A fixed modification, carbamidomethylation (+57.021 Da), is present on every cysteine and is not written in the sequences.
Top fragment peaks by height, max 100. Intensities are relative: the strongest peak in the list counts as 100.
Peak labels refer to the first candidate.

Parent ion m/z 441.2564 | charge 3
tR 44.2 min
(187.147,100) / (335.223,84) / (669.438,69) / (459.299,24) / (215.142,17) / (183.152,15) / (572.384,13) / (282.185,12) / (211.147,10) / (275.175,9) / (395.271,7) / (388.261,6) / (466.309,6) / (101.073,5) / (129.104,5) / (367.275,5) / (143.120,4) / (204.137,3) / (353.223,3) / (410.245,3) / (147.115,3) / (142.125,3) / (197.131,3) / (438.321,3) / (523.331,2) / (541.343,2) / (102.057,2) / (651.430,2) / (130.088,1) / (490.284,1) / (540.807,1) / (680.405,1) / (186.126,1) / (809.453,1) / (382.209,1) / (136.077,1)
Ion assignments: y1 = 147.115 | y5 = 680.405 | y6 = 809.453 | y8(2+) = 490.284 | y9(2+) = 540.807 | y1-18 = 129.104 | y1-17 = 130.088 | a1 = 101.073 | imm E = 102.057 | imm Y = 136.077
Peptide: QLTGLEELYKK (0.90)
Mods: none | Chemical formula: C60H100N14O19 | Precursor mass error: +13.9 ppm | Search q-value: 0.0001 | Neutral mass: 1320.747 Da

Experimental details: Experimental condition: material: bacterial cells; medium: meat simulation medium; time: exponential growth phase. The proteins had been digested by trypsin. Peptides were fragmented with HCD and the spectra were recorded on Q Exactive HF-X.